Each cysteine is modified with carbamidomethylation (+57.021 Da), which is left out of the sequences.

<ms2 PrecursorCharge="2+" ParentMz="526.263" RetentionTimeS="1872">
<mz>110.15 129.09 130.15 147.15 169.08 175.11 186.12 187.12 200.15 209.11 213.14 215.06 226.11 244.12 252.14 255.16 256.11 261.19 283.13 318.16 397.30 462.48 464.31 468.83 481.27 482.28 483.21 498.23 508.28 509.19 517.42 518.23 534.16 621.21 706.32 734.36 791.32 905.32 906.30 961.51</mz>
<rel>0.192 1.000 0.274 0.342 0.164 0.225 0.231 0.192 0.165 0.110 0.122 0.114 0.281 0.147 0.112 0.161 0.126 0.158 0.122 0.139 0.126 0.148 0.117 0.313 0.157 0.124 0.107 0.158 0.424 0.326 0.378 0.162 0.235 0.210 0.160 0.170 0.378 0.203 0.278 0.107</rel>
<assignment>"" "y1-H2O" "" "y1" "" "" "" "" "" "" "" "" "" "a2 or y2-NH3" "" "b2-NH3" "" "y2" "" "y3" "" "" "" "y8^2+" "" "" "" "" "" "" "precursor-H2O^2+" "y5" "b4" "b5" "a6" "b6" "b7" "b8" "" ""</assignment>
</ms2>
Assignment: DRFDSLGNK (0.99)
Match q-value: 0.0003; Observed mass: 1050.511 Da; Residues whose order the peaks leave open: R2-D4

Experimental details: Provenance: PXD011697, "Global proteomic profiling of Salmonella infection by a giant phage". The sample was prepared from Salmonella phage SPN3US. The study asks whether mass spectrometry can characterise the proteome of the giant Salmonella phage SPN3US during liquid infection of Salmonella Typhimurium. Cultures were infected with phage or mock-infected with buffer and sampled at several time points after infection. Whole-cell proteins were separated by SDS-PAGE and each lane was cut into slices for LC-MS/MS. Experimental condition: material: cells; medium: M9CA medium with glucose. Proteins were cut into peptides with trypsin. These spectra were measured on Orbitrap Fusion Lumos. Fragment tolerance: 0.5 m/z.